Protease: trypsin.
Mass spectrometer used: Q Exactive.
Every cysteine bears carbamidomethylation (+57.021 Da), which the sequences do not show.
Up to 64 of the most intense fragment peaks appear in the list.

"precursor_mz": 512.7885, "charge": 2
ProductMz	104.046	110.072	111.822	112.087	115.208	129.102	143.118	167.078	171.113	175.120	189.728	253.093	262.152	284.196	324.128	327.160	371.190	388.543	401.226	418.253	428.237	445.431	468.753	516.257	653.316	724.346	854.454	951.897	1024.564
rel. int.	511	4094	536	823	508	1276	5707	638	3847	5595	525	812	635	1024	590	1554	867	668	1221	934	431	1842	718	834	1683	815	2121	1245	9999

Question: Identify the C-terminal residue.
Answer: R, arginine.

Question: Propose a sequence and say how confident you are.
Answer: {"AVIAHDSRR": 0.95}

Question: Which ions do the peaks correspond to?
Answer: 110.072 is Imm-H, 112.087 is Imm-R-NH3, 143.118 is a2, 171.113 is b2, 175.120 is y1, 253.093 is internal HD, 284.196 is b3, 324.128 is internal AHD, 327.160 is y5-NH3^2, 371.190 is y6^2, 401.226 is y3-NH3, 418.253 is y3, 468.753 is y8-NH3^2, 516.257 is y4-NH3, 653.316 is y5-NH3, 724.346 is y6-NH3, 854.454 is y7, 1024.564 is p

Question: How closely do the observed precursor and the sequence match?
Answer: The expected m/z is 512.7860, making the error +4.9 ppm.

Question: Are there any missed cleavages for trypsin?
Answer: 1 found, after R8.

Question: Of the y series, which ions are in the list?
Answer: y1, y3, y6 and y7.